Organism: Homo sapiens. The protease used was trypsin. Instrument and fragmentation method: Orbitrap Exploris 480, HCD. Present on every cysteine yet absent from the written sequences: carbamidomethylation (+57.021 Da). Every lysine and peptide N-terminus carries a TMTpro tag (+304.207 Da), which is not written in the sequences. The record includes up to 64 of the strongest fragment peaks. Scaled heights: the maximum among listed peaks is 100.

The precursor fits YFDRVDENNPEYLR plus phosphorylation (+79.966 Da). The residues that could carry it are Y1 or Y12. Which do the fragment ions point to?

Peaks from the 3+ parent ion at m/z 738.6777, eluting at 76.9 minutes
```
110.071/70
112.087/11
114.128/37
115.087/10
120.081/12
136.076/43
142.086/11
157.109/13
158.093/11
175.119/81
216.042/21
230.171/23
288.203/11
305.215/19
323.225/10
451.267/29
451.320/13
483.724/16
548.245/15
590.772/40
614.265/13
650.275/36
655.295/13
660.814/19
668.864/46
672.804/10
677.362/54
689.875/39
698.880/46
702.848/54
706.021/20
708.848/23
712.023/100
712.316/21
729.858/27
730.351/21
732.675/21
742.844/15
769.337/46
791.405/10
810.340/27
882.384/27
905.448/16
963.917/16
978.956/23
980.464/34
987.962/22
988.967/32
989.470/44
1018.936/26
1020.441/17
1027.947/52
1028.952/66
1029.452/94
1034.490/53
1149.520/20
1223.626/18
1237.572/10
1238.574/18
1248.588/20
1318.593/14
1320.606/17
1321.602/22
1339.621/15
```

The site of modification is Y1; the peptide is Y[Phospho]FDRVDENNPEYLR. The site that agrees with y5 at 677.362, y11²⁺ at 702.848 and y8 at 1034.490 is Y1 and not Y12.

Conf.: confident, 99%
Annotation: 112.087 is imm R-NH3, 120.081 is imm F, 136.076 is imm Y, 157.109 is y1-H2O, 158.093 is y1-NH3, 175.119 is y1, 216.042 is imm Y(ph), 288.203 is y2, 305.215 is tag ion, 451.267 is y3, 483.724 is b4²⁺, 548.245 is b1, 590.772 is b6²⁺, 655.295 is b7²⁺, 677.362 is y5, 702.848 is y11²⁺, 706.021 is precursor-H3PO4³⁺, 712.316 is b8²⁺, 732.675 is precursor-H2O³⁺, 769.337 is b9²⁺, 791.405 is y6, 810.340 is b3, 882.384 is b11²⁺, 905.448 is y7, 963.917 is b12²⁺, 1034.490 is y8, 1149.520 is y9, 1248.588 is y10